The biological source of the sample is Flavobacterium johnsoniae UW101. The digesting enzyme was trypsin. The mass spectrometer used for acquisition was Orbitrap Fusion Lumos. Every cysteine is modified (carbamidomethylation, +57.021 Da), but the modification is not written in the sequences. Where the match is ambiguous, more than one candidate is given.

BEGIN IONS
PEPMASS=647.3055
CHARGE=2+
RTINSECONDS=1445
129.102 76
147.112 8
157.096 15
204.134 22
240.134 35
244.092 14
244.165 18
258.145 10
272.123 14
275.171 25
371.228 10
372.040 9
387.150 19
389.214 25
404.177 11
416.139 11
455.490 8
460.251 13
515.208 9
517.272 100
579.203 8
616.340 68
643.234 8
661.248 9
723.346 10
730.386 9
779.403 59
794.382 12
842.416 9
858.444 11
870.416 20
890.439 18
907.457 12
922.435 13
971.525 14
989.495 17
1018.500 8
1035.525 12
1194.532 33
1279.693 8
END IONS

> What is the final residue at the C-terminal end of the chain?
Residue: lysine (K).

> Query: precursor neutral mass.
With 1.00728 as the proton mass, (m/z − 1.00728) × 2 = 1292.596 Da.

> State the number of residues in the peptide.
Residues: 13.

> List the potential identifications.
VGDDQYVGANAGK (confidence 99%)

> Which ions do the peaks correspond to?
mz,ion
129.102,a2
147.112,y1
157.096,b2
204.134,y2
244.092,int. DQ
258.145,y3-17
272.123,b3
275.171,y3
387.150,b4
389.214,y4
416.139,int. GDDQ
460.251,y5
515.208,b5
517.272,y6
616.340,y7
661.248,b6-17
779.403,y8
890.439,y9-17
907.457,y9
1194.532,y12

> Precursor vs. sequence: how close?
We calculate m/z 647.3071, so the error is -2.5 ppm.

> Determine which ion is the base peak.
The signal at m/z 517.272 corresponds to y6, namely the last 6 residues (GANAGK), charge 1+.

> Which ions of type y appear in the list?
y1, y2, y3, y4, y5, y6, y7, y8, y9 and y12.